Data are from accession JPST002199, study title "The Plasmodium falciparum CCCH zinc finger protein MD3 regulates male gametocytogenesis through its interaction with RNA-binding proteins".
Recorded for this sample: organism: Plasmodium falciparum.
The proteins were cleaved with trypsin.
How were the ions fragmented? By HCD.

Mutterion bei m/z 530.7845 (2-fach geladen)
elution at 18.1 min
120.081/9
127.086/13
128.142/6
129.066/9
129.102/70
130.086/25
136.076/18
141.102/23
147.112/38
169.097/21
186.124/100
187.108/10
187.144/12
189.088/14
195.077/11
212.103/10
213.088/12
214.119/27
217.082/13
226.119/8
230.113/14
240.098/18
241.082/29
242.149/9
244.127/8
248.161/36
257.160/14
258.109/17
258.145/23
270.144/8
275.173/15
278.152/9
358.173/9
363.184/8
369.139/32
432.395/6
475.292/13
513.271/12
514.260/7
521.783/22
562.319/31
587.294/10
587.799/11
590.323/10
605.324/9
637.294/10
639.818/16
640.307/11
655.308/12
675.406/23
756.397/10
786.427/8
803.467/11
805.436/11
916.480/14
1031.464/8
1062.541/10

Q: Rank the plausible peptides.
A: QEQLSSIQK
Match probability: 0.99

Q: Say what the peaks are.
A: y1-H2O at 129.102, y1 at 147.112, b3-NH3 at 369.139, y5 at 562.319, b2-NH3 at 241.082, y1-NH3 at 130.086, y6 at 675.406, y2-NH3 at 258.145, precursor-H2O²⁺ at 521.783, b2-H2O at 240.098, b2 at 258.109, y2 at 275.173, y2-H2O at 257.160, a2 at 230.113, y4 at 475.292, b6-H2O at 655.308, y7 at 803.467, a3 at 358.173, y7-NH3 at 786.427